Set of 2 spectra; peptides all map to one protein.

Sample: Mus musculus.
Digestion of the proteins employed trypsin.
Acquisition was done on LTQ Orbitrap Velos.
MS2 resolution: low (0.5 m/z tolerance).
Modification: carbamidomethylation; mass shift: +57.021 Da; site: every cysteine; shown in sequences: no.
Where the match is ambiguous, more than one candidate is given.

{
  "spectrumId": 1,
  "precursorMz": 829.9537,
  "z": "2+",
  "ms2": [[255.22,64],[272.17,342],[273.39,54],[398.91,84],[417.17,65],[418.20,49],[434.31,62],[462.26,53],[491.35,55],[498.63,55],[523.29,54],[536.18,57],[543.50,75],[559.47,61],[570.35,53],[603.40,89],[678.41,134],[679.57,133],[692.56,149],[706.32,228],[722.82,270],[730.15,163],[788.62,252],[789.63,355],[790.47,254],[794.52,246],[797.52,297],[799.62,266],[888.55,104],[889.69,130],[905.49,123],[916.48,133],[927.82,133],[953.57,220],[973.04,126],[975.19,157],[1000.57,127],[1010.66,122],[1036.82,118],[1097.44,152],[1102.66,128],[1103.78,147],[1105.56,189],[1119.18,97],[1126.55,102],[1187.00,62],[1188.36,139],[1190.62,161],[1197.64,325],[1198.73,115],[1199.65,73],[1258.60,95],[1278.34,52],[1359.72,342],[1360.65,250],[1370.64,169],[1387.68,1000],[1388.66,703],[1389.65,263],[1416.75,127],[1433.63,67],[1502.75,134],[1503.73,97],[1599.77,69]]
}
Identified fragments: 272.17 -> y2; 953.57 -> y8; 1197.64 -> y10; 1502.75 -> y13; 462.26 -> b4; 559.47 -> b5; 706.32 -> b6; 916.48 -> b8; 1258.60 -> b11; 1387.68 -> b12; 255.22 -> y2-NH3; 1000.57 -> b9-NH3; 1370.64 -> b12-NH3; 434.31 -> a4; 678.41 -> a6; 1102.66 -> a10; 1359.72 -> a12; 1198.73 -> y10 13C; 1388.66 -> b12 13C; 1503.73 -> y13 13C
Proposed peptide: RSAFPFPITLQEPR
Confidence in the match: firm, 99%

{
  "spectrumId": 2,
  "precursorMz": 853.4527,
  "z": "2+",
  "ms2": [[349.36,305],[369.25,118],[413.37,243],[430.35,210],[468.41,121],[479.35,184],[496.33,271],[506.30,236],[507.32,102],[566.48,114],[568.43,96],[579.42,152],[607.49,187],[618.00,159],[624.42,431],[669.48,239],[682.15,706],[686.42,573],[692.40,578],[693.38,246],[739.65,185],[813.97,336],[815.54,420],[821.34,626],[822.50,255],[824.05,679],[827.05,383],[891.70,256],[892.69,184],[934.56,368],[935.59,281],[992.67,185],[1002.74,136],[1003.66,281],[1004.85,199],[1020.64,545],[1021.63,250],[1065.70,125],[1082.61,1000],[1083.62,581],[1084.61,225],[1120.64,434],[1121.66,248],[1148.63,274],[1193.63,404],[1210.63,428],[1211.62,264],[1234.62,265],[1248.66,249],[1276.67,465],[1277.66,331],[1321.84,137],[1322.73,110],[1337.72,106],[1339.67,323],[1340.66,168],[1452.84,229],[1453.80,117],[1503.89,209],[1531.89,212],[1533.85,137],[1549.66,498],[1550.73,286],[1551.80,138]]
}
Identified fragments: 430.35 -> y4; 686.42 -> y6; 815.54 -> y7; 1082.61 -> y10; 1210.63 -> y11; 1339.67 -> y12; 1452.84 -> y13; 1549.66 -> y14; 496.33 -> b4; 624.42 -> b5; 1020.64 -> b9; 1148.63 -> b10; 1276.67 -> b11; 1531.89 -> b14; 1193.63 -> y11-NH3; 349.36 -> b3-H2O; 479.35 -> b4-NH3; 607.49 -> b5-NH3; 468.41 -> a4; 1248.66 -> a11; 1021.63 -> b9 13C; 1083.62 -> y10 13C; 1211.62 -> y11 13C; 1277.66 -> b11 13C; 1340.66 -> y12 13C; 1453.80 -> y13 13C; 1550.73 -> y14 13C
Proposed peptide: RPLEQPGLEQQPSAR
Confidence in the match: firm, 99%

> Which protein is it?
Vinexin (Sorbs3, Q9R1Z8).

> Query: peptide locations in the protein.
RPLEQPGLEQQPSAR (366-380), RSAFPFPITLQEPR (627-640).

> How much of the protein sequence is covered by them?
29 of 733 residues (4%).